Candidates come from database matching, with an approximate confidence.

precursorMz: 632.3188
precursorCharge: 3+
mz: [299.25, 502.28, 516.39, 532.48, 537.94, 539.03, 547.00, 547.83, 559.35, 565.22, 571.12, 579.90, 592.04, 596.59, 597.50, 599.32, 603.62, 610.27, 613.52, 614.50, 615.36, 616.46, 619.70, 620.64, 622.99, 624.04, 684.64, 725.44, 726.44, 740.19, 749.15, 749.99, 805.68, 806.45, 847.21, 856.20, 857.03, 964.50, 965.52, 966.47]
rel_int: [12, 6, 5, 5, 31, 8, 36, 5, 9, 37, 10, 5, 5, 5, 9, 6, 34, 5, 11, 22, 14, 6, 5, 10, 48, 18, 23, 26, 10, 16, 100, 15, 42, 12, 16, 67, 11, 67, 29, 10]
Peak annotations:
m/z 725.44: y7
m/z 592.04: y11^2+
m/z 684.64: y13^2+
m/z 749.15: y14^2+
m/z 805.68: y15^2+
m/z 856.20: y16^2+
m/z 571.12: y16^3+
m/z 603.62: y17^3+
m/z 610.27: y6-H2O
m/z 726.44: y7 iso1
Likeliest peptide: SPTIENAEEAKPAPESPK
Confidence in the match: 0.90
PTMs: none
Explained intensity: 40%
Measured neutral mass: 1893.935 Da

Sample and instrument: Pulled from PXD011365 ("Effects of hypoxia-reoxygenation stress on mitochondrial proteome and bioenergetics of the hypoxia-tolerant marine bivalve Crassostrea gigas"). Derived from Magallana gigas. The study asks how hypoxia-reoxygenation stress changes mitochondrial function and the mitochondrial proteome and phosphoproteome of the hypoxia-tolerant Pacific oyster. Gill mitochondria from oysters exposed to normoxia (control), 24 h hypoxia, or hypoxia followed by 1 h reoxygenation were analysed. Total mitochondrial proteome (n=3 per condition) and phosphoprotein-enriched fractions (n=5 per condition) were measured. The sample: material: gill mitochondria; extract: phosphoprotein-enriched mitochondrial proteins. enzyme=trypsin. MS2 resolution: low (0.5 m/z tolerance).